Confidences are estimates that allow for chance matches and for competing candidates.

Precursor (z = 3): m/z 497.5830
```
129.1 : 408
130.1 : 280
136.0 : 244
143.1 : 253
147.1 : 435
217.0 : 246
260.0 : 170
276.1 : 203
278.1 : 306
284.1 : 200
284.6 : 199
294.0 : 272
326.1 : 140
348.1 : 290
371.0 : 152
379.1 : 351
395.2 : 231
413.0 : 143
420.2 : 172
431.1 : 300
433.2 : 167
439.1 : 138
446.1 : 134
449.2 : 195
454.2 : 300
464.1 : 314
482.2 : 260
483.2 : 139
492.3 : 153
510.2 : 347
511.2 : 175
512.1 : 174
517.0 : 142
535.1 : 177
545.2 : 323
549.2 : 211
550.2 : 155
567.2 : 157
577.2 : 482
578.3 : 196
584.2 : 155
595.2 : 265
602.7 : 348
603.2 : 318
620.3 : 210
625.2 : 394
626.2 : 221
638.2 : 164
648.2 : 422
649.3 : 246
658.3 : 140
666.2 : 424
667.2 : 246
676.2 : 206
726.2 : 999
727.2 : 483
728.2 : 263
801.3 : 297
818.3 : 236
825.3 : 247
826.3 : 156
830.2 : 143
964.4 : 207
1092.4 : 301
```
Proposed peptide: GVHTSIAVTDMTMK
Estimated probability: 0.99
Molecular formula: C62H107N17O21S2
Precursor error: +0.2 ppm
Matched intensity: 46%
Bond coverage: 11 of 13
Measured neutral mass: 1489.727 Da
Ions assigned: a2 or y1-H2O (129.1) | y1 (147.1) | b3-H2O (276.1) | y2 (278.1) | b3 (294.0) | y3 (379.1) | b4 (395.2) | y8²⁺ (449.2) | a5 (454.2) | b5-H2O (464.1) | b5 (482.2) | y4 (510.2) | y10²⁺ (549.2) | a6 (567.2) | b6-H2O (577.2) | b6-H2O+i (578.3) | b6 (595.2) | y5 (625.2) | b7 (666.2) | y6 (726.2) | y6+i (727.2) | y7 (825.3) | y7+i (826.3)

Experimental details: The sample under study is from Trichodesmium erythraeum IMS101. The proteins were cleaved with trypsin. MS instrument: Orbitrap Fusion. MS2 resolution: low (0.5 m/z tolerance).